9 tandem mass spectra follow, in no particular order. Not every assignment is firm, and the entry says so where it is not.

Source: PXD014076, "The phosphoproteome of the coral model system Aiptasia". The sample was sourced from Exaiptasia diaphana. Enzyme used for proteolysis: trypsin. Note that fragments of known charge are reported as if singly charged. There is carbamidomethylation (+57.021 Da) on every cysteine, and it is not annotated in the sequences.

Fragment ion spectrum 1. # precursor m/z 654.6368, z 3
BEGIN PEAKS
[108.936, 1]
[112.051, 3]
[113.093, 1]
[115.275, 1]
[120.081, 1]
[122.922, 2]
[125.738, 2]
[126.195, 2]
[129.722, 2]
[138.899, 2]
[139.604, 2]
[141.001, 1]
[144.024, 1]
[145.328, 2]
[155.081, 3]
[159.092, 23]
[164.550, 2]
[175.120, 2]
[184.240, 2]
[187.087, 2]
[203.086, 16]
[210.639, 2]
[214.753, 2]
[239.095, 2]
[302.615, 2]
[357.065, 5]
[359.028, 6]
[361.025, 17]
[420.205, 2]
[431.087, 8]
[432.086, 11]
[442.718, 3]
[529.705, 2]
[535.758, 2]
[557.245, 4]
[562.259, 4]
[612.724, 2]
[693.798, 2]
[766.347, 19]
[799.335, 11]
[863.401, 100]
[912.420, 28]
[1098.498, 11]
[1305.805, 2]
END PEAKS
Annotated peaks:
y8	863.40
b8	912.42
immonium W	159.09
y7	766.35
b7	799.34
b9	1098.50
y5	562.26
int PG	155.08
y1	175.12
immonium F	120.08
Sequence: VDEHGNFLWPGFGENSR via the M+1 peak (confidence 0.90)
Theoretical neutral mass: 1959.8864 Da; Measured neutral mass: 1960.889 Da (M+1 peak)

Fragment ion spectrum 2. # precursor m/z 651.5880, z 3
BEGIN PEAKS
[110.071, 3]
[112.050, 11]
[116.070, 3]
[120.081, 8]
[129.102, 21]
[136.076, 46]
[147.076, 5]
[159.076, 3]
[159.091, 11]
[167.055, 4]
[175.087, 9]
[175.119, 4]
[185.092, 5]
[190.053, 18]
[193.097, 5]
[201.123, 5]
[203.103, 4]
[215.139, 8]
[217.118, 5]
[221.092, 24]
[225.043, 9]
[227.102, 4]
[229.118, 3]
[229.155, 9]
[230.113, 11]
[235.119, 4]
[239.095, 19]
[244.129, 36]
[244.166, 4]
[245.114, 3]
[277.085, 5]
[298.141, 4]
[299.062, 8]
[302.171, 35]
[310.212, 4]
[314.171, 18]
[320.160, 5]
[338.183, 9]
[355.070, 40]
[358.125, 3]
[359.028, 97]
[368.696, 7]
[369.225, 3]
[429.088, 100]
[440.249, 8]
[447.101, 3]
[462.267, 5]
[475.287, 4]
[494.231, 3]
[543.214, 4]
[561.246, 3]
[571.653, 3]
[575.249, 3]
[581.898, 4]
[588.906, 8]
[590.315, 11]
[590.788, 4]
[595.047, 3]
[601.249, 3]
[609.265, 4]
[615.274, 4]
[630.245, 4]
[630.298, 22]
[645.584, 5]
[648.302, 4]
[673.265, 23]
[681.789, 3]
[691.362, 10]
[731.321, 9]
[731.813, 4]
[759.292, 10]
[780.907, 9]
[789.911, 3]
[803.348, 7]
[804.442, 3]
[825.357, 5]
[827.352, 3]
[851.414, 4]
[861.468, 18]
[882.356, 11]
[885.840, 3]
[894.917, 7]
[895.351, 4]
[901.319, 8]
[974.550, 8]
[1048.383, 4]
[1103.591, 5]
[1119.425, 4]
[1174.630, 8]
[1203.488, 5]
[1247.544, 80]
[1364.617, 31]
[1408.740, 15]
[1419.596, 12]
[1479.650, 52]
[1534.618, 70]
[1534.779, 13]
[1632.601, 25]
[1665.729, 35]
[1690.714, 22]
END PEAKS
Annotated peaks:
y11-H3PO4	1247.54
y14-H3PO4	1534.62
immonium Y	136.08
y14	1632.60
b2	221.09
y11^2	673.27
y16-H3PO4	1690.71
y13-H3PO4	1419.60
y13^2	759.29
y2	338.18
immonium F	120.08
y7	901.32
y7-H3PO4	803.35
b3	320.16
a2	193.10
parent-NH3^3	645.58
y5-H3PO4	609.27
int PEA	298.14
y8	1048.38
y9	1119.43
y1	175.12
immonium H	110.07
y16-H2O^2	885.84
y12-H3PO4^2	681.79
Sequence: YGVDGDPEAFGHS(+79.97)DSYR via the M+1 peak (confidence 0.50) or YGVDGDPEAFGHSDS(+79.97)YR via the M+1 peak (confidence 0.25)
Measured neutral mass: 1951.742 Da (M+1 peak)

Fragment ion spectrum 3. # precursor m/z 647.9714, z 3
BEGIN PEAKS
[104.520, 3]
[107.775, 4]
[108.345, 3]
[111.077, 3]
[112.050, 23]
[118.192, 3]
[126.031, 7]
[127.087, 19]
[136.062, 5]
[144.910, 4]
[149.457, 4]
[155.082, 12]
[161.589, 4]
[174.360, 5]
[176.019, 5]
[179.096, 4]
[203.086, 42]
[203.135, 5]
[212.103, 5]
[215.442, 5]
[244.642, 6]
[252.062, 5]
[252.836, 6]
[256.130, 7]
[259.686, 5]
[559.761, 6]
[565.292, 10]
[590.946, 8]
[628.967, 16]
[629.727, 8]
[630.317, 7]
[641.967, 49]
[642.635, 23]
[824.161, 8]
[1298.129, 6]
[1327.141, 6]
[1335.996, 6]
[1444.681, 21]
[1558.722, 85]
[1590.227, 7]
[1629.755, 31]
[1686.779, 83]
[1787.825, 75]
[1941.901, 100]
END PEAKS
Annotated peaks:
parent	1941.90
y16	1558.72
y18	1686.78
y19	1787.83
parent-H2O^3	641.97
y17	1629.76
y15	1444.68
a2	127.09
y20^3	628.97
b2	155.08
y12^2	565.29
b3	256.13
Sequence: GPTGANGEEGEVGSP(+15.99)GAAGRR (confidence 0.30)
Measured neutral mass: 1940.892 Da

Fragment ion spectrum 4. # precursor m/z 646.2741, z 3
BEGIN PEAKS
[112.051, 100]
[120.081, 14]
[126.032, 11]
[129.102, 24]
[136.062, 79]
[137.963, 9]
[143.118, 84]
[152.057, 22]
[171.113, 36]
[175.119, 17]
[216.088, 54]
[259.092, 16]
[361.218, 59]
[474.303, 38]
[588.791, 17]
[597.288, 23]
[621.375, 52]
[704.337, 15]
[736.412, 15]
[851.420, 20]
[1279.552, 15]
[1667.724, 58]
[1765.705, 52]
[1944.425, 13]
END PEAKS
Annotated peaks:
a2	143.12
y3	361.22
y14-H3PO4	1667.72
y14	1765.71
y5	621.38
y4	474.30
b2	171.11
y7	851.42
y1	175.12
y12-H3PO4^2	704.34
y6	736.41
y11-H3PO4	1279.55
immonium F	120.08
Sequence: AVMEKS(+79.97)DDEDDFLSVR via the M+1 peak (confidence 0.99)
Theoretical neutral mass: 1934.7969 Da; Measured neutral mass: 1935.800 Da (M+1 peak)

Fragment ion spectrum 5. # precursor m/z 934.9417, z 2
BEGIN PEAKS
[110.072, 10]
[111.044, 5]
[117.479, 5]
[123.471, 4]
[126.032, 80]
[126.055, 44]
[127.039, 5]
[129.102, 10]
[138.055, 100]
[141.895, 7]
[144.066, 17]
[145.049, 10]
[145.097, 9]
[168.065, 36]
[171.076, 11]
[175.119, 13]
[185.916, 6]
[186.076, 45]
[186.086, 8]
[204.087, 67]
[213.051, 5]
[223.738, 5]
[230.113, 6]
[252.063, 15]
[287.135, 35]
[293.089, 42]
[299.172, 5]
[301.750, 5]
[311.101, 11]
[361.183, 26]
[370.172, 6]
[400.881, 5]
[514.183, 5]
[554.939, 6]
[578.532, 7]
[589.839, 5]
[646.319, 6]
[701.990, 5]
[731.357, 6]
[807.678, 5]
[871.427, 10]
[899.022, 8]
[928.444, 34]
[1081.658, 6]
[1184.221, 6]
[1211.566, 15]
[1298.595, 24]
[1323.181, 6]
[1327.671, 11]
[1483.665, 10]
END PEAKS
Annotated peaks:
b3	287.14
y9	928.44
y3	361.18
y13	1298.60
y12	1211.57
y1	175.12
y15	1483.67
y8	871.43
y6	646.32
int QSGP	370.17
int QGL	299.17
Sequence: TGQVGQSGPQ(+0.98)GPQGLDGER (confidence 0.95)
Theoretical neutral mass: 1867.8660 Da; Protein match: Fibrillar collagen NC1 domain-containing protein (A0A913YIW6); Location: 819-837; Measured neutral mass: 1867.869 Da

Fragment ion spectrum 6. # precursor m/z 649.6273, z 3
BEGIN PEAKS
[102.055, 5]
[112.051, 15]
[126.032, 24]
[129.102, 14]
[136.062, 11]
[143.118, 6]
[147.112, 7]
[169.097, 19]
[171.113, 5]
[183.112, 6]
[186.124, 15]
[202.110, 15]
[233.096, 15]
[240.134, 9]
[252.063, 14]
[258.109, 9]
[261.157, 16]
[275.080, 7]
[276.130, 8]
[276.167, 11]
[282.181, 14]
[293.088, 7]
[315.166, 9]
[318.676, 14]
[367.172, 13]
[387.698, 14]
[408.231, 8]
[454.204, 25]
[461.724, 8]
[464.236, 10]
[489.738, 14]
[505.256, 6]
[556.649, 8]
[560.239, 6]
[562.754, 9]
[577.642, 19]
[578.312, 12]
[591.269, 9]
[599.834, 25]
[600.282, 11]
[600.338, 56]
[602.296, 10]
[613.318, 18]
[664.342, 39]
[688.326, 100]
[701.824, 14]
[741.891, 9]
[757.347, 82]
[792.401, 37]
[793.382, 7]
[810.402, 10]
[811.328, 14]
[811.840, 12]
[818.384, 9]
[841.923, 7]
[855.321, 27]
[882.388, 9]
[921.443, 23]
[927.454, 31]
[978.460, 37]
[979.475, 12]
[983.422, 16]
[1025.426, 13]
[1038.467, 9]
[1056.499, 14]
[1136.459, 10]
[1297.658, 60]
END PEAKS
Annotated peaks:
y6	688.33
y7-H3PO4	757.35
y12-H3PO4	1297.66
b6	664.34
b9	978.46
b7	792.40
y9-H3PO4	927.45
y7	855.32
b4	454.20
b8	921.44
y2	261.16
y10-H3PO4	1056.50
b7-H2O^2	387.70
y1-H2O	129.10
b9^2	489.74
y9	1025.43
b3	367.17
b9 isotope	979.48
y9-H3PO4^2	464.24
y10-H2O	1136.46
int QE	258.11
y5	591.27
b5^2	276.13
y1	147.11
int GI-CO	143.12
int GI	171.11
immonium E	102.06
Sequence: TQHSPIQEGIS(+79.97)PSQDNK via the M+1 peak (confidence 0.99)
Theoretical neutral mass: 1944.8578 Da; Protein match: dCMP deaminase (A0A913XIQ5); Location: 258-274; Measured neutral mass: 1945.860 Da (M+1 peak)

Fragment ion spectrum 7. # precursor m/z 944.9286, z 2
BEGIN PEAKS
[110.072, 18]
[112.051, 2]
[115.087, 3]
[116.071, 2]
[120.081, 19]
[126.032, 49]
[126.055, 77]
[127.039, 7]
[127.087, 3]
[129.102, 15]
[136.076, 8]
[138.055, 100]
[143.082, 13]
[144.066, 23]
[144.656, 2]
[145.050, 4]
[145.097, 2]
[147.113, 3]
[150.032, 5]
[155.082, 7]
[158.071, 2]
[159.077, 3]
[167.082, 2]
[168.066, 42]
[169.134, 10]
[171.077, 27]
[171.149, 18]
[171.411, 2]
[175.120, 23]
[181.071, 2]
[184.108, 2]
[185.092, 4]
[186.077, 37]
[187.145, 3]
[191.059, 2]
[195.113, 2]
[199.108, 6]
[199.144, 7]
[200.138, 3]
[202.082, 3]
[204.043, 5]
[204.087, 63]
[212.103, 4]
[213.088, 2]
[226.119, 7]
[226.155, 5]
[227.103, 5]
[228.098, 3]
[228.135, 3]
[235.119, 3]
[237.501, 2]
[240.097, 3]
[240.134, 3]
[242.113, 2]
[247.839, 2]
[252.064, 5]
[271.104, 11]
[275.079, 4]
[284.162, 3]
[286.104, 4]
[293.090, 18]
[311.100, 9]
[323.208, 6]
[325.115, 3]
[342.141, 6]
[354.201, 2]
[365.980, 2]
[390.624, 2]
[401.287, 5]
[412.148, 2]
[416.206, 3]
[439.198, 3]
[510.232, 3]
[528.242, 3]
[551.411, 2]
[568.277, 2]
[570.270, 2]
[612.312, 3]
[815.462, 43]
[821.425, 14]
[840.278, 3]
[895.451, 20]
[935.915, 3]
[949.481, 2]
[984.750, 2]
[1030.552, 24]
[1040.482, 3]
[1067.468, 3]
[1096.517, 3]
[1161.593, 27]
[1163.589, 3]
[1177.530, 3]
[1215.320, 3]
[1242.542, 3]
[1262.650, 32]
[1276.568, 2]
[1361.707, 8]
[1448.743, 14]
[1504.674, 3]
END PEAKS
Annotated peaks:
y7	815.46
y11	1262.65
y10	1161.59
y9	1030.55
y1	175.12
y13	1448.74
b3-H3PO4	271.10
y12	1361.71
b4-H3PO4	342.14
y3	401.29
b6-H3PO4	528.24
b2	202.08
parent-NH3^2	935.92
Sequence: SNS(+79.97)ASVTMSQPSTEIIR via the M+1 peak (confidence 0.50) or S(+79.97)NSASVTMSQPSTEIIR via the M+1 peak (confidence 0.40)
Measured neutral mass: 1887.843 Da (M+1 peak)

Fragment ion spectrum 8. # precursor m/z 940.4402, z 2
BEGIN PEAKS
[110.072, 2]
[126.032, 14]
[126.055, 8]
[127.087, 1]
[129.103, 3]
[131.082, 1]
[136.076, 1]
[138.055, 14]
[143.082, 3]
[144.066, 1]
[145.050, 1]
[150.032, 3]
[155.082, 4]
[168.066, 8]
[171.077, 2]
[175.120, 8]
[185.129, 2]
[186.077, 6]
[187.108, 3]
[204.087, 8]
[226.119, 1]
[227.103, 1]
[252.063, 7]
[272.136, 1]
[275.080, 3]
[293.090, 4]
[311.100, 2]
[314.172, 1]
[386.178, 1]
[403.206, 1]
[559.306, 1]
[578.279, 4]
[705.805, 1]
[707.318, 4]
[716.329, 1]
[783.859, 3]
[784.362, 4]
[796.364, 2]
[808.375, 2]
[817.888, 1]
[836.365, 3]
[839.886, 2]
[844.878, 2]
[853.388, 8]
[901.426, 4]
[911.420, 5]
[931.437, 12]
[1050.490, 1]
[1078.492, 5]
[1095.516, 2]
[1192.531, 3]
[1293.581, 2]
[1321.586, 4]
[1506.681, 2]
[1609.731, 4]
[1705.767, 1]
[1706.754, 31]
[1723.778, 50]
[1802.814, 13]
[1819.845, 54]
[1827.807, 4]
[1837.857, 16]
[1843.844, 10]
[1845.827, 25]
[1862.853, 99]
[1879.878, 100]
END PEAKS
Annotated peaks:
parent	1879.88
y7	931.44
b14^2	853.39
y1	175.12
b9	1078.49
y12^2 isotope	784.36
b5	578.28
b11	1321.59
b6	707.32
b7	836.37
y12^2	783.86
b10	1192.53
a11	1293.58
b14-NH3^2	844.88
a7	808.38
b2	185.13
b13^2	796.36
y3	403.21
y3-NH3	386.18
a9	1050.49
y2-NH3	272.14
b3	314.17
b14	1705.77
y4	559.31
Sequence: IAELEEELENERNNR with a sodium ion in place of a proton (+21.982 Da); the site is not settled (confidence 0.40)
Measured neutral mass: 1878.866 Da

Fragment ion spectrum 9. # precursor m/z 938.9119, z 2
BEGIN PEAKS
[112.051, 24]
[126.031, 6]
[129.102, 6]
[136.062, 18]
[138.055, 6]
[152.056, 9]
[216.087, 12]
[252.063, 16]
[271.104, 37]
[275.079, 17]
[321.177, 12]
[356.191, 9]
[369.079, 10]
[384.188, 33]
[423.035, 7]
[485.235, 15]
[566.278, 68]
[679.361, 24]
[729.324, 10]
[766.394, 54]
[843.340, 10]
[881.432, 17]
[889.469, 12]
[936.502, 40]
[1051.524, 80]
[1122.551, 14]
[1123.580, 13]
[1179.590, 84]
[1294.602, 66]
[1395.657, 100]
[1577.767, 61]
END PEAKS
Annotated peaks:
y15	1395.66
y13	1179.59
y11	1051.52
y6	566.28
y14	1294.60
y17-H2O	1577.77
y8	766.39
y10	936.50
b3-H3PO4	271.10
b4-H3PO4	384.19
y7	679.36
b5-H3PO4	485.24
y12	1122.55
y3	321.18
b3	369.08
b9-H3PO4	843.34
y1-H2O	129.10
Sequence: S(+79.97)NSLTDGAN(+0.98)GLSIGSTSSK (confidence 0.90)
Theoretical neutral mass: 1875.8099 Da; Protein match: CAP-Gly domain-containing protein (A0A913XCV4); Location: 326-344; Measured neutral mass: 1875.809 Da